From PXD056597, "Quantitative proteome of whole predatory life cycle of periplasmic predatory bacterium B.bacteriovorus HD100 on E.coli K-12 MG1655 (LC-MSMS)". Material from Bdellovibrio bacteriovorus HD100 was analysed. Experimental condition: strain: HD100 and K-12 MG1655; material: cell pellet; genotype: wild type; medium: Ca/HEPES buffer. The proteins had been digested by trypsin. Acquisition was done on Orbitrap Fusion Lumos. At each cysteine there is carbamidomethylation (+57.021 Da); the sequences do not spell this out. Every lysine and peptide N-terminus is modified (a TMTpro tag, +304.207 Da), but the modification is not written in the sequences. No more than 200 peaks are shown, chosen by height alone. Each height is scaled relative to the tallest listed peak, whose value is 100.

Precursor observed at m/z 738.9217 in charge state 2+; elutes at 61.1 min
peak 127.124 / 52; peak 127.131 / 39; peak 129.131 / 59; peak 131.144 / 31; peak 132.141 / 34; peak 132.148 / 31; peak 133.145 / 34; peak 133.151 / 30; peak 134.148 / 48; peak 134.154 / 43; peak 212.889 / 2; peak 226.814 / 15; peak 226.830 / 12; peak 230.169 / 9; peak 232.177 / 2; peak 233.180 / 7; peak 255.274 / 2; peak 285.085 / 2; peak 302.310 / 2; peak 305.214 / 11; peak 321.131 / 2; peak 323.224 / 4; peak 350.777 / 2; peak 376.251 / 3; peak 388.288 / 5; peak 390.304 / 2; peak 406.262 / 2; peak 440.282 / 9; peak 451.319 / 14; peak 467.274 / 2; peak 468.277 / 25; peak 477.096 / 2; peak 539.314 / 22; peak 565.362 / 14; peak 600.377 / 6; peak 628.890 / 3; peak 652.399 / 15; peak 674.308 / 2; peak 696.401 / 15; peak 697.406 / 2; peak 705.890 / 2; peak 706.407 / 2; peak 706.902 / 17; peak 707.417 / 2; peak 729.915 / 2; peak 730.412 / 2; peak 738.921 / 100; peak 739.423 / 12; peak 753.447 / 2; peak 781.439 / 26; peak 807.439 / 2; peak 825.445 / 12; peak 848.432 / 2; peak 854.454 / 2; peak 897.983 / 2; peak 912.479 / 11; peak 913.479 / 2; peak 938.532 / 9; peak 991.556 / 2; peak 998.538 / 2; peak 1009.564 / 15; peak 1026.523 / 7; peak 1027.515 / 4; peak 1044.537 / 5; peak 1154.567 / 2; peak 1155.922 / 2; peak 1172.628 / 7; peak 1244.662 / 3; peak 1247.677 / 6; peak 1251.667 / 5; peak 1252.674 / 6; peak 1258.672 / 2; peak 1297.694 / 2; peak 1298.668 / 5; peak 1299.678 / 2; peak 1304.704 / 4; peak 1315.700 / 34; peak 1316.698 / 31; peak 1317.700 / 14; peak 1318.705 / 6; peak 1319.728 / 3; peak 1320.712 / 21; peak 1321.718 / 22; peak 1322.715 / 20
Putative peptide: YALEMNK
Confidence in the match: 99%
Elemental formula: C54[13C]14H111N11[15N]4O18S; Calculated mass: 1475.8303 Da; Precursor error: -1.0 ppm; Explained intensity: 70%; Bond coverage: 6 of 6; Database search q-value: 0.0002; Protein: DUF192 domain-containing protein (Bd0062, Q6MRL5); Residues: 118-124
Peak labels: 451.319 y1, 565.362 y2, 696.401 y3, 825.445 y4, 938.532 y5, 1009.564 y6, 468.277 b1, 539.314 b2, 652.399 b3, 781.439 b4, 912.479 b5, 1026.523 b6, 807.439 y4-H2O, 991.556 y6-H2O, 440.282 a1, 753.447 a4, 729.915 p-H2O++, 738.921 p++, 305.214 intact tag, 127.124 reporter ion, 127.131 reporter ion, 129.131 reporter ion, 131.144 reporter ion, 132.141 reporter ion, 132.148 reporter ion, 133.145 reporter ion, 133.151 reporter ion, 134.148 reporter ion, 134.154 reporter ion, 697.406 y3 M+1, 730.412 p-H2O++ M+1, 739.423 p++ M+1, 913.479 b5 M+1